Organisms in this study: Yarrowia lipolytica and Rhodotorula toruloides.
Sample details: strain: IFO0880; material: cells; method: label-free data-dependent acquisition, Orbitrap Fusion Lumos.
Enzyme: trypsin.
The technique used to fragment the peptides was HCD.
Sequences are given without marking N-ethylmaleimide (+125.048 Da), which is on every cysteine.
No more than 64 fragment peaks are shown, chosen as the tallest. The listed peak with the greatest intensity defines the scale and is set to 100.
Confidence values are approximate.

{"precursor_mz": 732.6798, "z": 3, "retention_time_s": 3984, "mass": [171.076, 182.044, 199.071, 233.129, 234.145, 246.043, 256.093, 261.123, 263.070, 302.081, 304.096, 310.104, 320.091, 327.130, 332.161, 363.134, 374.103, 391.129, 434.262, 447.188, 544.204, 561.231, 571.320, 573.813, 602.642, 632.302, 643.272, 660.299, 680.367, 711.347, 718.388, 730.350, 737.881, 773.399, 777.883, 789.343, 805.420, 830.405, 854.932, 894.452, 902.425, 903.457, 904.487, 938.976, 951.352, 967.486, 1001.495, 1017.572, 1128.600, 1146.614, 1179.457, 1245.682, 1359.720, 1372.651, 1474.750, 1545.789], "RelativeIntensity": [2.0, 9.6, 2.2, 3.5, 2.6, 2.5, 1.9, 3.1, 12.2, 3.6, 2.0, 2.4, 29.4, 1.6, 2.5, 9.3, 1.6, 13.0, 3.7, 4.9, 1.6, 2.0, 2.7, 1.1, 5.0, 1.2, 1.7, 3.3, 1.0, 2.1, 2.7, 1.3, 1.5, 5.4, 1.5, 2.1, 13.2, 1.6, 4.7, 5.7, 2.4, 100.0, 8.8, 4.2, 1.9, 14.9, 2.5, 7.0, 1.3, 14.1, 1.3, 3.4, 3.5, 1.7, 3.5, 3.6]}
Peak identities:
m/z 199.071: b2-CH4SO+
m/z 233.129: int PY-CO
m/z 234.145: y2+
m/z 256.093: b3-CH4SO+
m/z 261.123: int PY
m/z 263.070: b2+
m/z 302.081: b3-H2O+
m/z 320.091: b3+
m/z 327.130: b4-CH4SO+
m/z 332.161: int APY
m/z 363.134: a4+
m/z 391.129: b4+
m/z 434.262: y4+
m/z 447.188: int PYAD
m/z 561.231: int PYADN
m/z 571.320: y5+
m/z 573.813: y10++
m/z 660.299: int PYADNV
m/z 680.367: y12++
m/z 711.347: prec-CH4SO+++
m/z 718.388: y6+
m/z 737.881: y13++
m/z 773.399: y14++
m/z 805.420: y7+
m/z 854.932: y15++
m/z 894.452: y16-H2O++
m/z 903.457: y16++
m/z 904.487: y8+
m/z 938.976: y17++
m/z 951.352: b9+
m/z 967.486: y18++
m/z 1017.572: y9+
m/z 1128.600: y10-H2O+
m/z 1146.614: y10+
m/z 1179.457: b11+
m/z 1245.682: y11+
m/z 1359.720: y12+
m/z 1474.750: y13+
m/z 1545.789: y14+
Likeliest peptide: DM(ox)GAPYADNVELVSFHSISK
Estimated probability: 0.99
Other contenders: none in contention
Modified residues: oxidation on M2 | Elemental formula: C96H146N24O33S | Precursor mass error: -1.3 ppm | Matched intensity: 88% | Bond coverage: 16 of 19 | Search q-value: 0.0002 | Measured neutral mass: 2195.018 Da | Order not shown by the fragments: D1-M2, S17-I18, S19-K20